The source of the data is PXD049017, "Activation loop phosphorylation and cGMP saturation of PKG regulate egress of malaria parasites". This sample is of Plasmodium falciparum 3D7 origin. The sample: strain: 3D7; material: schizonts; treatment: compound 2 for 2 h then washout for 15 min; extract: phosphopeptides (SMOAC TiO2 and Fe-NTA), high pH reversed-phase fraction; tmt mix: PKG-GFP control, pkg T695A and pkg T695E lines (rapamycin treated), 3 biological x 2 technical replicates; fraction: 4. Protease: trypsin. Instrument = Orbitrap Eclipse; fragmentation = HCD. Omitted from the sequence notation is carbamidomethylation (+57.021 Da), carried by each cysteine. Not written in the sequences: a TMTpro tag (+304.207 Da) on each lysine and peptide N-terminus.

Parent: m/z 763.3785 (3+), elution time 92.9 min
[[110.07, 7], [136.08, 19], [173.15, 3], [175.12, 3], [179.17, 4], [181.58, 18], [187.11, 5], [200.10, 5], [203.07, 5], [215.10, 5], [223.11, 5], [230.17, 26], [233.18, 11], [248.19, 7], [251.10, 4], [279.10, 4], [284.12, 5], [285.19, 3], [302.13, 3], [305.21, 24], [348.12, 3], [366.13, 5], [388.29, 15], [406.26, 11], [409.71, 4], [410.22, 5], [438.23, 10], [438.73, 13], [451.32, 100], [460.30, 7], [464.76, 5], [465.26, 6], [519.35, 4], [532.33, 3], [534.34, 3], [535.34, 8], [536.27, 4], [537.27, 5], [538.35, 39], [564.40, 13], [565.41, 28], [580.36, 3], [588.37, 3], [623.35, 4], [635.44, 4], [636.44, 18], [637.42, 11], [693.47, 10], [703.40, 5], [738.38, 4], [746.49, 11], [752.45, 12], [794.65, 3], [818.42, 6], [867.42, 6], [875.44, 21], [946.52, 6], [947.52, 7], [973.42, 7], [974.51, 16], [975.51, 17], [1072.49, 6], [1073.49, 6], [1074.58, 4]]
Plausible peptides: {"TIS(ph)DDGVVDSYDVSK": "almost certain"}
PTMs: phosphorylation on S3; Calculated monoisotopic mass: 2287.1118 Da; Error: +0.8 ppm; Explained intensity: 54%; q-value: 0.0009; From protein: Mannose-6-phosphate isomerase, putative (PF3D7_0801800, Q8IAL6); Order not fixed by the main ion series: S3-G6, V8-Y11
Marked peaks: 136.08 [imm(Y)]; 187.11 [int(VS)]; 203.07 [int(DS)]; 215.10 [int(VD)]; 223.11 [int(SY-CO)]; 251.10 [int(SY)]; 279.10 [int(YD)]; 284.12 [int(VDS-H2O)]; 302.13 [int(VDS)]; 305.21 [cleaved tag]; 348.12 [int(DSY-H2O)]; 366.13 [int(DSY)]; 406.26 [b1]; 451.32 [y1]; 519.35 [b2]; 538.35 [y2]; 588.37 [b3-H3PO4]; 637.42 [y3]; 703.40 [b4-H3PO4]; 752.45 [y4]; 818.42 [b5-H3PO4]; 875.44 [b6-H3PO4]; 973.42 [b6]; 974.51 [b7-H3PO4]; 975.51 [b7-H3PO4 13C]; 1072.49 [b7]; 1073.49 [b7 13C]